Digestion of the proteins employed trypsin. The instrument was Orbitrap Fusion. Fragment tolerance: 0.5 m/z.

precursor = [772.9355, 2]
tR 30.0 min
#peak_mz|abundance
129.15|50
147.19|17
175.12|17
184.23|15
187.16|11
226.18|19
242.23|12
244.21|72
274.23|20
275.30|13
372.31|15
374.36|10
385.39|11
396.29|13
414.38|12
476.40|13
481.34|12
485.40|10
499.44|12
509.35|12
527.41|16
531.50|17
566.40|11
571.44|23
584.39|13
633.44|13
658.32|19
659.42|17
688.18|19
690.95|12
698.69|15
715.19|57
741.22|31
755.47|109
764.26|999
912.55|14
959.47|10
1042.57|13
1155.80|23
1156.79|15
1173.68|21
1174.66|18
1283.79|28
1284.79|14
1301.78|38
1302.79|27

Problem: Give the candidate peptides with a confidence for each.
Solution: EGGQIRVFLQRNK [98%]

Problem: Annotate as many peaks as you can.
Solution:
1173.68	y9
1301.78	y10
129.15	y1-H2O
1155.80	y9-H2O
1283.79	y10-H2O
764.26	precursor-H2O^2
1174.66	y9 iso1
1302.79	y10 iso1

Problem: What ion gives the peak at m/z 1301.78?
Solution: The ion observed at m/z 1301.78 is y10. It represents the last 10 residues (QIRVFLQRNK), charge 1+.

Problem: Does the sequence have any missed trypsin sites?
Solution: Cleavage did not occur after R6 and R11; the total is 2.

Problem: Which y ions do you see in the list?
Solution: y9 and y10.